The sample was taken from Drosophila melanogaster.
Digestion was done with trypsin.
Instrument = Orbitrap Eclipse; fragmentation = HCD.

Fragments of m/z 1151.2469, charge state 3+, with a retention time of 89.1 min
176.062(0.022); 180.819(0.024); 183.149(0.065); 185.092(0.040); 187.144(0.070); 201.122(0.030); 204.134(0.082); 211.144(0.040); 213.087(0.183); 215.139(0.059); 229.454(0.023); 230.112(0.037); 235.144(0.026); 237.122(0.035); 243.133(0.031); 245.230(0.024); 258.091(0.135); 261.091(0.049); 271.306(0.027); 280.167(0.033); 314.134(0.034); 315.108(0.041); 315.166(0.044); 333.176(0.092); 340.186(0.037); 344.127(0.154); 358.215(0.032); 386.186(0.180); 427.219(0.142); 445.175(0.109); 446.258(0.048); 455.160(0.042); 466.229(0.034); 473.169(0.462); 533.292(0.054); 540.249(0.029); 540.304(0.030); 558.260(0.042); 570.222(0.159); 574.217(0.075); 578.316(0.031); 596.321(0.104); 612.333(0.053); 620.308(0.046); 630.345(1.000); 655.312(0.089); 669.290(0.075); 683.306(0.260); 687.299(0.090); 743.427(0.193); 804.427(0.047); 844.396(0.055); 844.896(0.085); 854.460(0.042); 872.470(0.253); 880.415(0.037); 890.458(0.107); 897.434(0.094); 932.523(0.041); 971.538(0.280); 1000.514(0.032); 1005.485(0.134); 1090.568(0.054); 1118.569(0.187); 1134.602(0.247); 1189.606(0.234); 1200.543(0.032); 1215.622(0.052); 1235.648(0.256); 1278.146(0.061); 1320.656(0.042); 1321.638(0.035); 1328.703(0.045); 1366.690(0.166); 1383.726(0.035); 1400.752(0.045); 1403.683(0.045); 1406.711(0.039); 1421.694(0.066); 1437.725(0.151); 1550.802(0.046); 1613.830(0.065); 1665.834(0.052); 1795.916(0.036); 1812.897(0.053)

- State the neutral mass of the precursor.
  Mass (neutral) 3450.719 Da, computed as (m/z − 1.00728) × 3.

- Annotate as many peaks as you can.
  [(204.134, "y2 +GK"), (333.176, "y3 +E"), (446.258, "y4 +L"), (533.292, "y5 +S"), (630.345, "y6 +P"), (743.427, "y7 +L"), (872.470, "y8 +E"), (971.538, "y9 +V"), (1134.602, "y10 +Y"), (1235.648, "y11 +T"), (1366.690, "y12 +M"), (1437.725, "y13 +A"), (1550.802, "y14 +L"), (1665.834, "y15 +D"), (1812.897, "y16 +F"), (1278.146, "y22 2+"), (215.139, "b2 +LT"), (427.219, "b4 +PD"), (558.260, "b5 +M"), (687.299, "b6 +E"), (897.434, "b8 +PI"), (315.166, "y3-H2O"), (612.333, "y6-H2O"), (854.460, "y8-H2O"), (540.249, "b5-H2O"), (669.290, "b6-H2O"), (187.144, "a2"), (183.149, "int PI-CO"), (185.092, "int PS"), (201.122, "int SL"), (211.144, "int PI"), (213.087, "int PD"), (243.133, "int EL"), (258.091, "int PC[Carbamidomethyl]"), (261.091, "int ME"), (314.134, "int TPD"), (340.186, "int EPI"), (344.127, "int PDM"), (358.215, "int PIF"), (386.186, "int PC[Carbamidomethyl]K"), (445.175, "int TPDM"), (473.169, "int PDME"), (570.222, "int PDMEP"), (596.321, "int PIPC[Carbamidomethyl]K"), (620.308, "int PIFFD"), (683.306, "int PDMEPI")]

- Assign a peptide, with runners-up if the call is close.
  LTPDMEPIPC[Carbamidomethyl]KPIFFDLAMTYVELPSLEGK (prob. 0.99)

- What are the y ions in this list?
  y2, y3, y4, y5, y6, y7, y8, y9, y10, y11, y12, y13, y14, y15, y16 and y22.

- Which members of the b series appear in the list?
  b2, b4, b5, b6 and b8.

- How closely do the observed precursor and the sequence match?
  The calculated m/z is 1151.2461, so the error is +0.7 ppm.

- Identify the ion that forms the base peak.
  For m/z 630.345, the assignment is y6: the last 6 residues (PSLEGK), charge 1+.